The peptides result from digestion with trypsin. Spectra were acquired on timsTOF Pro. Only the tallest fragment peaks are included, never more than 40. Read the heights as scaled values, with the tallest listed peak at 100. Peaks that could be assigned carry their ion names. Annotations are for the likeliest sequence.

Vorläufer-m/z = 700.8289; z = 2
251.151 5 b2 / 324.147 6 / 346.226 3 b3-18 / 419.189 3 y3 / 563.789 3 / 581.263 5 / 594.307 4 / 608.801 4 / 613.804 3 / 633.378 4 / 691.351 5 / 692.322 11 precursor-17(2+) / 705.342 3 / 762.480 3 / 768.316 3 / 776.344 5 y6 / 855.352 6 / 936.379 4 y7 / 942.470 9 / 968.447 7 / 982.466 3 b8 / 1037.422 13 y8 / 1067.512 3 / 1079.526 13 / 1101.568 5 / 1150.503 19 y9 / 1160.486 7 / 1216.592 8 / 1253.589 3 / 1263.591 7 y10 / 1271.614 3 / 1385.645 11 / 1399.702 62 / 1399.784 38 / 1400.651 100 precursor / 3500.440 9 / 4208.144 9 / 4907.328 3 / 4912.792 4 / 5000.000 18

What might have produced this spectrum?
HLLTC[Carbamidomethyl]LEDEDR
Reliability: almost certain, 99%

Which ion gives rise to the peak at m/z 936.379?
mz=936.379; ion=y7; description=the last 7 residues (CLEDEDR), charge 1+

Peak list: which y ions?
y3, y6, y7, y8, y9 and y10.